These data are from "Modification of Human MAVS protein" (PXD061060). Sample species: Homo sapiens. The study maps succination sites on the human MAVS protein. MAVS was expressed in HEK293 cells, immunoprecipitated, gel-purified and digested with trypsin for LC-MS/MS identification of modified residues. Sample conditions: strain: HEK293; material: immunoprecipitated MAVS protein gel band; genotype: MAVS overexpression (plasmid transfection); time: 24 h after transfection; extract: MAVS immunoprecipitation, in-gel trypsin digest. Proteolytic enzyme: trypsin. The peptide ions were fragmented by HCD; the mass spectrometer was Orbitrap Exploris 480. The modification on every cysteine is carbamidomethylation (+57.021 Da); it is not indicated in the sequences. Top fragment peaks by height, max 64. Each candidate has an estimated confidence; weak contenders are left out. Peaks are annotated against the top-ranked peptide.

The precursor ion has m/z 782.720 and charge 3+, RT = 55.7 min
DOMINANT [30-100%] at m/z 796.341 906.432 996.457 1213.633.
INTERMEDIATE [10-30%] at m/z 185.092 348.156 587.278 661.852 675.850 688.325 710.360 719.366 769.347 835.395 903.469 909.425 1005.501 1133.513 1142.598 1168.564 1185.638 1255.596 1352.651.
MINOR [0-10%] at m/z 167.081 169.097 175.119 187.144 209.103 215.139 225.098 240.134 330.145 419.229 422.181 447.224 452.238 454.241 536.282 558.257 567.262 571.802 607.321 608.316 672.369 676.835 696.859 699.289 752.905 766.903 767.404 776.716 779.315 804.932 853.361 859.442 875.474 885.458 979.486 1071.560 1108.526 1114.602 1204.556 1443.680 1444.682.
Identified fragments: 175.119 -> y1 +R, 422.181 -> y3 +SC, 699.289 -> y5 +YN, 796.341 -> y6 +P, 909.425 -> y7 +I, 996.457 -> y8 +S, 1133.513 -> y9 +H, 567.262 -> y9++, 1204.556 -> y10 +A, 1443.680 -> y13 +PAA, 169.097 -> b2 +PA, 454.241 -> b4 +ER, 608.316 -> b6 +PG, 903.469 -> b9 +PPT, 452.238 -> b9++, 1071.560 -> b11 +PA, 536.282 -> b11++, 1142.598 -> b12 +A, 571.802 -> b12++, 1213.633 -> b13 +A, 607.321 -> b13++, 675.850 -> b14++ +H, 719.366 -> b15++ +S, 779.315 -> y6-NH3, 558.257 -> y9-H2O++, 885.458 -> b9-H2O, 710.360 -> b15-H2O++, 766.903 -> b16-H2O++, 875.474 -> a9, 1114.602 -> a12, 1185.638 -> a13, 776.716 -> p-H2O+++, 209.103 -> int(AH), 225.098 -> int(HS), 240.134 -> int(PAA), 767.404 -> b16-H2O++ 13C, 1444.682 -> y13 13C
Ranking:
1. PAERPGPPTPAAAHSIPYNSCR | 0.99
Chemical formula: C101H156N32O31S; Calculated monoisotopic mass: 2345.1335 Da; Intensity explained: 61%; Bond coverage: 13 of 21; Source protein: Mitochondrial antiviral-signaling protein (MAVS, Q7Z434); Organism: Homo sapiens; Precursor neutral mass: 2345.138 Da; Order not fixed by the main ion series: P1-A2, E3-R4, P5-G6, P7-T9, P10-A11, Y18-N19, S20-C21